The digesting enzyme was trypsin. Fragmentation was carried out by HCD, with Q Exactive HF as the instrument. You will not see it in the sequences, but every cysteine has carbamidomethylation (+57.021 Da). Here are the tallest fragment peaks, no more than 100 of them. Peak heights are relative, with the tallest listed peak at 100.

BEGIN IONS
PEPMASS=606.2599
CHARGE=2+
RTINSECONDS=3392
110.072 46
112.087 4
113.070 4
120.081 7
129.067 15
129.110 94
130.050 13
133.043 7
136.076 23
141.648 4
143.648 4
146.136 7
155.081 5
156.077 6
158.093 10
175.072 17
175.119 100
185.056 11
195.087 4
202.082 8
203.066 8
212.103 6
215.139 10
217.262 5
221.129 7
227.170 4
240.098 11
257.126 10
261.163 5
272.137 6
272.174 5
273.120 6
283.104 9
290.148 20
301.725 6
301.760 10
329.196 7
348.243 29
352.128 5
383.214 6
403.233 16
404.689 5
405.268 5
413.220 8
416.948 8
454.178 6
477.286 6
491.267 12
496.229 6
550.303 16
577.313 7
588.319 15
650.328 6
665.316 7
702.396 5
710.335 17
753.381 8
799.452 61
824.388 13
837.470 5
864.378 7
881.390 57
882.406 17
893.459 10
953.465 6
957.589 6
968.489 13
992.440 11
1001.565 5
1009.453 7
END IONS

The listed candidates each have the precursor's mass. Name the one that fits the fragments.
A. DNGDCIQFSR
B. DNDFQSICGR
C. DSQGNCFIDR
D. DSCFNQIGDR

C

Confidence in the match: almost certain
Matched peaks: 175.119 (y1 +R), 290.148 (y2 +D), 403.233 (y3 +I), 550.303 (y4 +F), 710.335 (y5 +C), 824.388 (y6 +N), 881.390 (y7 +G), 1009.453 (y8 +Q), 203.066 (b2 +DS), 158.093 (y1-NH3), 272.137 (y2-H2O), 273.120 (y2-NH3), 864.378 (y7-NH3), 992.440 (y8-NH3), 496.229 (y8-H2O++), 185.056 (b2-H2O), 175.072 (a2), 112.087 (imm(R-NH3)), 120.081 (imm(F)), 133.043 (imm(C(cam)))